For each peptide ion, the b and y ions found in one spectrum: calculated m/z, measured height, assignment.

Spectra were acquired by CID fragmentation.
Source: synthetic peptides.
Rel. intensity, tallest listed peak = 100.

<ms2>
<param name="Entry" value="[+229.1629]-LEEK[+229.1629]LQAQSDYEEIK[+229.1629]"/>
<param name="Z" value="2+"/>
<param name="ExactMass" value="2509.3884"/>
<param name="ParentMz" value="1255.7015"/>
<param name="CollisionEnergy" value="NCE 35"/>
<mz>376.276 472.297 489.360 601.339 618.402 635.892 699.922 747.445 800.951 910.508 947.004 955.535 958.597 1011.525 1020.057 1025.535 1068.067 1071.681 1084.578 1112.567 1199.740 1240.626 1270.777 1311.663 1398.836 1439.722 1485.868 1552.806 1600.895 1763.958 1893.001 1910.063</mz>
<intensity>11 6 17 7 19 2 3 5 12 87 7 27 21 33 23 8 13 24 11 28 38 9 18 25 26 16 6 15 100 6 21 9</intensity>
<annotation>"y1" "b2" "y2" "b3" "y3" "b7^2+" "b8^2+" "y4" "b10^2+" "y5" "b12^2+" "y12^2+" "b4" "b13^2+" "y13^2+" "y6" "b14^2+" "b5" "y14^2+" "y7" "b6" "y8" "b7" "y9" "b8" "y10" "b9" "y11" "b10" "b11" "b12" "y12"</annotation>
</ms2>

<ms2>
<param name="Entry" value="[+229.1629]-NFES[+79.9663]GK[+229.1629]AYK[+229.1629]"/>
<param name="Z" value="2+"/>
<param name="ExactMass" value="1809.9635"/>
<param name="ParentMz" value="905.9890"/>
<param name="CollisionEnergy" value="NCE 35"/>
<mz>344.213 376.276 484.321 491.282 512.831 539.339 596.331 601.305 610.376 620.324 636.823 718.355 734.386 787.323 844.344 967.634 1024.656 1191.654 1201.602 1272.639 1320.697 1435.702</mz>
<intensity>11 38 3 19 1 16 4 14 27 39 1 71 12 23 20 7 100 15 13 10 2 10</intensity>
<annotation>"b1" "y1" "y4^2+" "b2" "y5^2+" "y2" "y6^2+" "b6^2+" "y3" "b3" "b7^2+" "b8^2+" "y8^2+" "b4" "b5" "y4" "y5" "y6" "b6" "b7" "y7" "b8"</annotation>
</ms2>

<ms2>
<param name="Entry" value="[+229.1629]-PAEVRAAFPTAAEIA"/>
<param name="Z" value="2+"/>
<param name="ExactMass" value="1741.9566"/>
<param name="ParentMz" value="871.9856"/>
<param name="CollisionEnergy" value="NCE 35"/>
<mz>398.260 527.303 536.311 584.837 626.371 635.361 670.880 672.356 673.359 706.398 770.920 782.472 819.425 827.462 853.509 924.546 1071.615 1216.668 1269.715 1340.752 1411.790 1540.832</mz>
<intensity>2 6 2 1 3 5 10 4 1 20 100 6 4 61 6 4 10 5 1 1 2 2</intensity>
<annotation>"b2" "b3" "b8^2+" "b9^2+" "b4" "b10^2+" "b11^2+" "y7" "y13^2+" "b12^2+" "b13^2+" "b5" "y8" "b14^2+" "b6" "b7" "b8" "y12" "b10" "b11" "b12" "b13"</annotation>
</ms2>

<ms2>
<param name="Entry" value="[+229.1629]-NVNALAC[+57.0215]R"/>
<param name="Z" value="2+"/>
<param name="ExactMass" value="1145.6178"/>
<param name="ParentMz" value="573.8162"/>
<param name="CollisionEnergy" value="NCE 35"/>
<mz>175.119 335.150 344.213 352.679 406.187 443.282 519.271 557.324 590.308 628.362 704.351 741.446 803.419 812.483 972.513</mz>
<intensity>14 7 50 1 13 35 39 41 18 82 56 100 48 97 35</intensity>
<annotation>"y1" "y2" "b1" "y6^2+" "y3" "b2" "y4" "b3" "y5" "b4" "y6" "b5" "y7" "b6" "b7"</annotation>
</ms2>

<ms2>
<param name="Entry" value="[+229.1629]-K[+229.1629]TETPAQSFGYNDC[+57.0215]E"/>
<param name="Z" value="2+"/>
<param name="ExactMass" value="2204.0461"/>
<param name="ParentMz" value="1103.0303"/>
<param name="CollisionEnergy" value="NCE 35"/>
<mz>423.118 537.161 587.428 607.861 651.377 688.476 700.224 724.911 753.422 757.246 817.518 834.953 891.975 904.314 918.566 949.488 991.346 1015.619 1029.504 1086.656 1119.405 1214.714 1287.495 1301.747 1388.542 1448.815 1505.836 1618.633 1668.900 1782.943</mz>
<intensity>1 3 11 10 8 6 3 10 23 6 22 19 18 7 38 100 7 12 24 11 2 31 19 14 7 17 8 2 5 1</intensity>
<annotation>"y3" "y4" "b1" "b7^2+" "b8^2+" "b2" "y5" "b9^2+" "b10^2+" "y6" "b3" "b11^2+" "b12^2+" "y7" "b4" "b13^2+" "y8" "b5" "b14^2+" "b6" "y9" "b7" "y11" "b8" "y12" "b9" "b10" "y14" "b11" "b12"</annotation>
</ms2>

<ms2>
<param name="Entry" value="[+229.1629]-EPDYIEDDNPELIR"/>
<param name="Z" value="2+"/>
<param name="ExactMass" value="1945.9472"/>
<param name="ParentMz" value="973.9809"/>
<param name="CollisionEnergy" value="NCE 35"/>
<mz>359.213 401.287 428.730 456.266 486.243 530.330 571.292 607.307 627.382 734.356 741.425 794.878 847.440 856.452 976.482 1091.509 1100.522 1206.536 1213.606 1320.579 1376.669 1491.696 1546.675 1588.749 1659.759 1772.843</mz>
<intensity>27 8 1 2 1 3 64 1 17 16 100 2 20 51 2 42 17 71 10 16 60 2 6 52 3 5</intensity>
<annotation>"b1" "y3" "y7^2+" "b2" "y8^2+" "y4" "b3" "y10^2+" "y5" "b4" "y6" "y13^2+" "b5" "y7" "b6" "b7" "y9" "b8" "y10" "b9" "y11" "y12" "b11" "y13" "b12" "b13"</annotation>
</ms2>

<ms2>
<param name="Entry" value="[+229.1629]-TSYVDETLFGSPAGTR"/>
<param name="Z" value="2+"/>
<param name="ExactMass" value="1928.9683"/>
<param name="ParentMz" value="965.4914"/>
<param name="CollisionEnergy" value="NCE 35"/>
<mz>331.218 418.250 501.278 503.769 581.313 588.310 645.331 680.382 792.400 795.409 905.484 924.451 1006.532 1025.499 1135.574 1138.583 1250.601 1285.651 1342.673 1349.670 1429.705 1512.733 1599.765 1755.864</mz>
<intensity>5 10 10 30 25 5 25 15 25 100 20 50 35 20 100 25 35 20 5 20 15 10 20 10</intensity>
<annotation>"b1" "b2" "y5" "y10^2+" "b3" "y6" "y7" "b4" "y8" "b5" "y9" "b6" "y10" "b7" "y11" "b8" "y12" "b9" "b10" "y13" "b11" "y14" "y15" "b15"</annotation>
</ms2>

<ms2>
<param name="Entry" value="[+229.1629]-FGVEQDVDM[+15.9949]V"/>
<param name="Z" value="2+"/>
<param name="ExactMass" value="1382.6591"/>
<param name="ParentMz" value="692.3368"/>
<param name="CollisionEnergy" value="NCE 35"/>
<mz>265.122 377.239 380.149 434.260 479.217 533.328 594.244 662.371 722.303 790.430 851.345 905.457 950.414 1004.525 1007.435 1119.552 1266.587</mz>
<intensity>10 6 35 2 8 33 13 35 8 21 10 17 2 100 2 25 3</intensity>
<annotation>"y2" "b1" "y3" "b2" "y4" "b3" "y5" "b4" "y6" "b5" "y7" "b6" "y8" "b7" "y9" "b8" "b9"</annotation>
</ms2>

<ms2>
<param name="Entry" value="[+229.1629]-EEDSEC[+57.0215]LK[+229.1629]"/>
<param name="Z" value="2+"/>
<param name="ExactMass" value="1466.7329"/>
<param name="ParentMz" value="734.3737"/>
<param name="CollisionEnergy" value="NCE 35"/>
<mz>359.213 376.276 488.255 489.360 603.282 649.390 690.314 778.433 819.357 865.465 979.388 980.492 1092.472 1109.535</mz>
<intensity>13 19 17 11 100 25 16 6 17 97 12 21 14 17</intensity>
<annotation>"b1" "y1" "b2" "y2" "b3" "y3" "b4" "y4" "b5" "y5" "b6" "y6" "b7" "y7"</annotation>
</ms2>

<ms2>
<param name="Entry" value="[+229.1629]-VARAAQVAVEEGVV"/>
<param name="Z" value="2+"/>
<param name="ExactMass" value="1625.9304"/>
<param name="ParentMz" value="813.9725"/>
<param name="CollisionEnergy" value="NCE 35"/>
<mz>463.293 498.811 548.345 556.377 612.867 677.388 698.451 705.899 755.433 826.510 925.578 996.615 1095.684 1224.726 1298.706 1353.769 1410.790</mz>
<intensity>2 9 12 1 26 34 3 100 62 3 7 8 13 6 2 2 5</intensity>
<annotation>"b7^2+" "b8^2+" "b9^2+" "b3" "b10^2+" "b11^2+" "b5" "b12^2+" "b13^2+" "b6" "b7" "b8" "b9" "b10" "y13" "b11" "b12"</annotation>
</ms2>

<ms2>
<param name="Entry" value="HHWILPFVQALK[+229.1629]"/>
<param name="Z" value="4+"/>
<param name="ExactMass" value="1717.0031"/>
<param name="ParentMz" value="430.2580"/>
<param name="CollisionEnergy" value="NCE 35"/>
<mz>231.106 245.184 280.702 287.648 344.190 344.731 376.276 386.878 392.716 394.266 410.557 448.252 466.250 489.360 515.785 516.326 560.397 572.868 574.288 579.814 615.333 687.373</mz>
<intensity>1 11 8 1 21 10 59 26 1 2 100 73 15 25 15 23 24 1 1 28 75 1</intensity>
<annotation>"b3^2+" "y2^2+" "y3^2+" "b4^2+" "b5^2+" "y4^2+" "y1" "b9^3+" "b6^2+" "y5^2+" "b10^3+" "b11^3+" "b7^2+" "y2" "b8^2+" "y7^2+" "y3" "y8^2+" "b4" "b9^2+" "b10^2+" "b5"</annotation>
</ms2>

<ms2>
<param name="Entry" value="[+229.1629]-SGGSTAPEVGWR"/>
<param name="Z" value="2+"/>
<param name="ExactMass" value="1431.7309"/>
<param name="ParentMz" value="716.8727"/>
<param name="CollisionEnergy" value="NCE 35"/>
<mz>317.202 361.198 372.195 374.224 407.714 418.220 431.245 501.754 517.288 518.277 530.265 558.775 619.325 646.331 690.362 743.383 787.415 814.421 915.468 916.457 1002.500 1015.526 1059.522 1072.547 1116.543 1258.627</mz>
<intensity>9 5 1 4 1 10 7 5 100 39 15 4 26 7 99 30 4 17 16 96 7 29 6 16 20 18</intensity>
<annotation>"b1" "y2" "y6^2+" "b2" "y7^2+" "y3" "b3" "y9^2+" "y4" "b4" "y10^2+" "y11^2+" "b5" "y5" "b6" "y6" "b7" "y7" "y8" "b8" "y9" "b9" "y10" "b10" "y11" "b11"</annotation>
</ms2>

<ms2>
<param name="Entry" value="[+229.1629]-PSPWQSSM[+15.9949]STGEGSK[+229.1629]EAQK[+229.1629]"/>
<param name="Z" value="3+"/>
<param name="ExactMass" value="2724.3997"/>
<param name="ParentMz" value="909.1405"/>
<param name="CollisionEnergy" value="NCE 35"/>
<mz>376.276 414.255 504.334 531.340 574.856 575.371 603.366 697.387 704.414 746.922 790.438 825.446 863.956 912.478 950.988 999.510 1011.504 1015.017 1061.672 1076.025 1108.057 1111.544 1146.545 1148.704 1156.583 1175.573 1205.725 1233.577 1334.768 1391.789 1520.689 1579.869 1664.742</mz>
<intensity>25 31 12 12 12 44 100 19 22 25 25 28 19 3 9 9 19 12 9 47 6 12 9 9 62 31 19 6 6 9 12 3 3</intensity>
<annotation>"y1" "b2" "y2" "y5^2+" "y6^2+" "y3" "y7^2+" "b4" "y4" "y10^2+" "y11^2+" "b5" "y12^2+" "b6" "y14^2+" "b7" "b15^2+" "y15^2+" "y5" "b16^2+" "y16^2+" "b17^2+" "b8" "y6" "y17^2+" "b18^2+" "y7" "b9" "y8" "y9" "b12" "y11" "b14"</annotation>
</ms2>